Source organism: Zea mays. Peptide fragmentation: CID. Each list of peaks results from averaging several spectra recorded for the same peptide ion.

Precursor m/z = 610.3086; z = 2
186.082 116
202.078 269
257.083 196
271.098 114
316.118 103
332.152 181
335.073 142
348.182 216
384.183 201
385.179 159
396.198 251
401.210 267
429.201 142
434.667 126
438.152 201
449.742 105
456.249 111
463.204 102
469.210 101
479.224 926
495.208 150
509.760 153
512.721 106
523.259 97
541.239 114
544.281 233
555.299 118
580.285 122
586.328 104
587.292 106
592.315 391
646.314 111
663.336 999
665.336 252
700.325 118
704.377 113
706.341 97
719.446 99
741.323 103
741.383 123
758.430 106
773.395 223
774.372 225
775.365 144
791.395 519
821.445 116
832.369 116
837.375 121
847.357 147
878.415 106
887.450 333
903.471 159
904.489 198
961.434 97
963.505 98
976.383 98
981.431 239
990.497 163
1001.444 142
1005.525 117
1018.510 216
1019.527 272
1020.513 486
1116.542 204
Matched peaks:
mz,ion
348.182,y3 +NSK
479.224,y4 +M
592.315,y5 +I
663.336,y6 +A
791.395,y7 +Q
396.198,y7++
904.489,y8 +L
1018.510,y10 +GG
509.760,y10++
202.078,b2 +NS
316.118,b4 +GG
429.201,b5 +L
741.383,b8 +QAI
646.314,y6-NH3
773.395,y7-H2O
774.372,y7-NH3
887.450,y8-NH3
544.281,y11-H2O++
401.210,a5
775.365,y7-NH3 M+1
1019.527,y10 M+1
Possible sequences:
1. NSGGLQAIMNSK: 99%
Chemical formula: C49H86N16O18S
Matched intensity: 51%
Order not shown by the fragments: N1-S2, N10-K12